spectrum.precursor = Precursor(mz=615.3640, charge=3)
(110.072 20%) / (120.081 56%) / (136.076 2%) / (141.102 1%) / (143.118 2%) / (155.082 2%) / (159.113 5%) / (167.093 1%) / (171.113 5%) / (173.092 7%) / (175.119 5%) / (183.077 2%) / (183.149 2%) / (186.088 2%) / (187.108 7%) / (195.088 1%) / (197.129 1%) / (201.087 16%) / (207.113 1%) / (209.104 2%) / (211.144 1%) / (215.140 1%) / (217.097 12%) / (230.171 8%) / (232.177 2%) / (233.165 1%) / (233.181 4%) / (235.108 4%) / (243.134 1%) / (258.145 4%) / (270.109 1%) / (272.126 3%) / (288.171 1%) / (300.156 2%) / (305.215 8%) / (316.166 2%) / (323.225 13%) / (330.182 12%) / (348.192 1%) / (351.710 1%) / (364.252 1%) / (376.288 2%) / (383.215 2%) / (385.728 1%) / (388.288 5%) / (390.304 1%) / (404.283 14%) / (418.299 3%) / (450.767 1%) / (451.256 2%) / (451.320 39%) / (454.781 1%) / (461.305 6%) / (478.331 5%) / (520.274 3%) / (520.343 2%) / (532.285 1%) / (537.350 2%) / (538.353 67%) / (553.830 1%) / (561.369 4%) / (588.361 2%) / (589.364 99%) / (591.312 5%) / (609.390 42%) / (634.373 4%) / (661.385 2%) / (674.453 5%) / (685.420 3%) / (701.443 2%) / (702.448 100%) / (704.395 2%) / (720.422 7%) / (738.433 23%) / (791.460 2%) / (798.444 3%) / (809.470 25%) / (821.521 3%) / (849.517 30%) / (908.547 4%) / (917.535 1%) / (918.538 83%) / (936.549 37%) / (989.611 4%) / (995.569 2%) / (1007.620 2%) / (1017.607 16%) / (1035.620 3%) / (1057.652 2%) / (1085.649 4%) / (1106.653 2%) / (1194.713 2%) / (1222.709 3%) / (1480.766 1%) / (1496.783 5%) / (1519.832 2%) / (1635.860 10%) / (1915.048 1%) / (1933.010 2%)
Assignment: [+304.2071]-VGQLFSVAEASK[+304.2071] (0.99)
Monoisotopic mass: 1843.0700 Da
Precursor error: +0.1 ppm
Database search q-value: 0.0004
Species: Python bivittatus
Assignments:
m/z 120.081: imm. F
m/z 143.118: int VA-CO
m/z 159.113: int SV-CO
m/z 171.113: int VA
m/z 173.092: int AE-CO
m/z 183.077: int AE-H2O
m/z 186.088: int GQ
m/z 187.108: int SV
m/z 201.087: int AE
m/z 207.113: int FS-CO
m/z 217.097: int FS-H2O
m/z 235.108: int FS
m/z 258.145: int SVA
m/z 272.126: int AEA
m/z 300.156: int VAE
m/z 305.215: tag ion
m/z 330.182: int LFS-H2O
m/z 348.192: int LFS
m/z 376.288: a1
m/z 404.283: b1
m/z 451.320: y1
m/z 461.305: b2
m/z 520.343: y2-H2O
m/z 538.353: y2
m/z 561.369: a3
m/z 589.364: b3
m/z 609.390: y3
m/z 674.453: a4
m/z 685.420: b4-NH3
m/z 702.448: b4
m/z 720.422: y4-H2O
m/z 738.433: y4
m/z 791.460: y5-H2O
m/z 809.470: y5
m/z 821.521: a5
m/z 849.517: b5
m/z 908.547: y6
m/z 918.538: b6-H2O
m/z 936.549: b6
m/z 995.569: y7
m/z 1007.620: a7
m/z 1017.607: b7-H2O
m/z 1035.620: b7
m/z 1106.653: b8

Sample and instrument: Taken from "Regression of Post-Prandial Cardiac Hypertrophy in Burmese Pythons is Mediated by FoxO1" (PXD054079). Sample: Python bivittatus. Recorded for this sample: material: heart ventricle tissue; mixed: pooled feeding timepoints (TMT multiplex). The protease here was trypsin. Spectra were acquired on Q Exactive HF-X. Where isotope peaks gave a fragment's charge, it was converted to its singly charged m/z.